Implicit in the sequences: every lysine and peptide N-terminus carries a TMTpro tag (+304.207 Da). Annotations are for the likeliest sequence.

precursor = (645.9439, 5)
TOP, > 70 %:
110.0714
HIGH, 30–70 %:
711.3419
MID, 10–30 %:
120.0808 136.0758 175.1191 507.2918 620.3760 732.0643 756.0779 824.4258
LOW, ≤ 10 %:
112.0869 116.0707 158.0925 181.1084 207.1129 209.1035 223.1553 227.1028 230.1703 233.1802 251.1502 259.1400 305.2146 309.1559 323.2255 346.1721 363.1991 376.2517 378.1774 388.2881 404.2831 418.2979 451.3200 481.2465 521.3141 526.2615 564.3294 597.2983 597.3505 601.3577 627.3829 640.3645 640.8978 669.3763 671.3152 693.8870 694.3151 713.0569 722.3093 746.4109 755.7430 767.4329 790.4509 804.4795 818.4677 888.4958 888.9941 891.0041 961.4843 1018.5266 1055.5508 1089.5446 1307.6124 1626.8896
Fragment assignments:
175.1191,y1 +R
363.1991,y3 +ST
526.2615,y4 +Y
597.2983,y5 +A
711.3419,y6 +N
824.4258,y7 +L
961.4843,y8 +H
481.2465,y8++
1089.5446,y10 +GA
1307.6124,y12 +SM
521.3141,b9+++
564.3294,b10+++ +E
597.3505,b11+++ +V
640.3645,b12+++ +E
669.3763,b13+++ +S
713.0569,b14+++ +M
732.0643,b15+++ +G
755.7430,b16+++ +A
158.0925,y1-NH3
259.1400,y2-NH3
346.1721,y3-NH3
694.3151,y6-NH3
181.1084,int AH-CO
209.1035,int AH
223.1553,int HL-CO
251.1502,int HL
804.4795,int LEKE
110.0714,H immonium
112.0869,R-NH3 immonium
136.0758,Y immonium
305.2146,whole tag
756.0779,b16+++ iso1
Interpretation: NRPGSALEKEVESMGAHLNAYSTR (confidence 0.99)
Monoisotopic mass: 3224.6857 Da; Intensity explained: 68%; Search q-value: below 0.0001; Protein match: Cytochrome b-c1 complex subunit 1, mitochondrial (UQCRC1, P31930); Organism: Homo sapiens

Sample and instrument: The sample analysed here came from Homo sapiens. Recorded for this sample: strain: LNCaP; material: nuclear lysate. Peptides were generated by digestion with trypsin. Measured on Orbitrap Exploris 480 (HCD).